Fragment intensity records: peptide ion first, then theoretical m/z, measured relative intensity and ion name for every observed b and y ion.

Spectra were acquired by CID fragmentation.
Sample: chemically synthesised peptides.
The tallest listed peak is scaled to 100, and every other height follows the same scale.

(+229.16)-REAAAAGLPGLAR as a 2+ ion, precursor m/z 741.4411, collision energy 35
342.214, 2 (y7^2); 359.240, 9 (y3); 386.271, 39 (b1); 400.235, 23 (b6^2); 416.262, 2 (y4); 428.746, 11 (b7^2);
484.288, 2 (y11^2); 485.288, 18 (b8^2); 513.314, 45 (y5); 515.314, 18 (b2); 533.814, 7 (b9^2); 548.809, 2 (y12^2);
562.325, 70 (b10^2); 586.351, 7 (b3); 618.867, 48 (b11^2); 626.398, 14 (y6); 654.385, 57 (b12^2); 657.388, 11 (b4);
683.420, 36 (y7); 728.425, 16 (b5); 754.457, 18 (y8); 799.462, 14 (b6); 825.494, 23 (y9); 856.484, 32 (b7);
896.531, 20 (y10); 967.568, 68 (y11); 969.568, 100 (b8); 1096.611, 91 (y12); 1123.642, 20 (b10); 1236.726, 16 (b11);
1307.763, 64 (b12)

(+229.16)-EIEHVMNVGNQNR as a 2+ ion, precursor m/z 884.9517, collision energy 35
359.213, 47 (b1); 417.220, 3 (y3); 472.297, 39 (b2); 531.263, 6 (y4); 541.779, 11 (b7^2); 588.285, 36 (y5);
591.313, 4 (b8^2); 601.339, 81 (b3); 649.307, 3 (y11^2); 676.845, 4 (b10^2); 687.353, 23 (y6); 705.849, 7 (y12^2);
738.398, 79 (b4); 740.874, 13 (b11^2); 797.896, 10 (b12^2); 801.396, 34 (y7); 837.467, 74 (b5); 932.437, 93 (y8);
968.507, 30 (b6); 1031.505, 59 (y9); 1082.550, 33 (b7); 1168.564, 100 (y10); 1181.619, 34 (b8); 1238.640, 7 (b9);
1297.607, 49 (y11); 1352.683, 9 (b10); 1410.691, 27 (y12); 1480.742, 3 (b11); 1594.785, 14 (b12)

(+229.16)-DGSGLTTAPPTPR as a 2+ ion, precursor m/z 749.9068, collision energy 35
272.172, 8 (y2); 345.197, 31 (b1); 402.219, 8 (b2); 470.272, 5 (y4); 489.251, 15 (b3); 505.785, 3 (y10^2);
546.272, 18 (b4); 549.301, 3 (y11^2); 567.325, 87 (y5); 638.362, 21 (y6); 659.356, 31 (b5); 739.410, 10 (y7);
760.404, 15 (b6); 840.457, 31 (y8); 861.452, 36 (b7); 932.489, 100 (b8); 953.541, 8 (y9); 1010.563, 21 (y10);
1029.541, 5 (b9); 1097.595, 10 (y11); 1154.616, 56 (y12); 1227.642, 10 (b11); 1324.695, 5 (b12)

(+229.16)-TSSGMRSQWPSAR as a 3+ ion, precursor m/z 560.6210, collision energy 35
175.119, 20 (y1); 215.624, 7 (y4^2); 246.156, 4 (y2); 331.218, 7 (b1); 333.188, 6 (y3); 372.693, 2 (y6^2);
416.209, 6 (y7^2); 418.250, 9 (b2); 425.226, 52 (b6^2); 430.241, 100 (y4); 468.742, 15 (b7^2); 494.260, 6 (y8^2);
505.282, 19 (b3); 532.771, 48 (b8^2); 562.303, 2 (b4); 588.291, 7 (y10^2); 616.320, 44 (y5); 625.811, 69 (b9^2);
631.807, 7 (y11^2); 674.337, 7 (b10^2); 675.323, 43 (y12^2); 693.344, 24 (b5); 717.854, 56 (b11^2); 744.379, 46 (y6);
753.372, 80 (b12^2); 831.411, 35 (y7); 1064.536, 4 (b8); 1250.615, 2 (b9)

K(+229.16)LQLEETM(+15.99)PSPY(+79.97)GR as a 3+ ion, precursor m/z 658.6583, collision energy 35
232.140, 1 (y2); 238.089, 1 (y3^2); 286.615, 4 (y4^2); 300.208, 2 (b3^2); 330.131, 3 (y5^2); 356.750, 3 (b4^2);
378.657, 31 (y6^2); 421.271, 5 (b5^2); 452.175, 9 (y7^2); 471.349, 13 (b2); 475.170, 9 (y3); 485.792, 16 (b6^2);
502.699, 12 (y8^2); 536.316, 27 (b7^2); 567.220, 10 (y9^2); 572.223, 33 (y4); 599.408, 17 (b3); 609.834, 97 (b8^2);
631.742, 55 (y10^2); 688.284, 3 (y11^2); 701.876, 12 (b10^2); 712.492, 9 (b4); 750.402, 4 (b11^2); 752.313, 5 (y12^2);
756.308, 100 (y6); 808.855, 3 (y13^2); 841.534, 13 (b5); 871.917, 5 (b12^2); 900.428, 10 (b13^2); 903.343, 11 (y7);
970.577, 6 (b6); 1004.391, 7 (y8); 1071.625, 6 (b7); 1133.433, 2 (y9); 1218.660, 12 (b8)